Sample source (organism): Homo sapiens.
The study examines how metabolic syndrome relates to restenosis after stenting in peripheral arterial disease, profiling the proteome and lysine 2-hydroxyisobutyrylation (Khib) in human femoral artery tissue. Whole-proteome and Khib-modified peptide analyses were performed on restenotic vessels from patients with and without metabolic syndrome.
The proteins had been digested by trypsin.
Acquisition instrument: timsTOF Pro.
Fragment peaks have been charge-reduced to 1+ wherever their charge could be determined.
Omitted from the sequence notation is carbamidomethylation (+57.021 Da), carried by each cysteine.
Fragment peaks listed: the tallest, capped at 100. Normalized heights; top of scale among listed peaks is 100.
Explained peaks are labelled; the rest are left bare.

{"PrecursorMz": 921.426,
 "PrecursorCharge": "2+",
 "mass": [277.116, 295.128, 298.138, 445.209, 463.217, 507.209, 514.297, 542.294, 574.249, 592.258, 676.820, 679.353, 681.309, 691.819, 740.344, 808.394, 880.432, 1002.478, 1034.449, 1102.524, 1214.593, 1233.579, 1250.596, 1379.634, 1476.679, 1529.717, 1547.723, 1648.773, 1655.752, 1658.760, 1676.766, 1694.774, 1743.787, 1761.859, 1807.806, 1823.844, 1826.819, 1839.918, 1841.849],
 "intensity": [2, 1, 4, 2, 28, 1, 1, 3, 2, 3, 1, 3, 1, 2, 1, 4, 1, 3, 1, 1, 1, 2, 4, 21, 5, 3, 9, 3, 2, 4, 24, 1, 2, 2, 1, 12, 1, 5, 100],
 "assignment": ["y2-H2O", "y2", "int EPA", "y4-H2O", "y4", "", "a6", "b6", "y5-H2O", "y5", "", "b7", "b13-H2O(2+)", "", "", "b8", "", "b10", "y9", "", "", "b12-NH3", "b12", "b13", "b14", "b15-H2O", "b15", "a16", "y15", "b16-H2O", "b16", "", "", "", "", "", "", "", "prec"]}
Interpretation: VSGQGLHEGHTFEPAEF
Estimated probability: 99%
Chemical formula: C82H116N22O27; Theoretical neutral mass: 1840.8380 Da; Explained intensity: 88%; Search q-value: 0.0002; Protein: Filamin-A (FLNA, P21333); Location: 2052-2068; Species: Homo sapiens; Measured neutral mass: 1840.837 Da; Termini: one end was not made by the enzyme; Order not shown by the fragments: V1-S2, G3-L6, G9-H10, T11-F12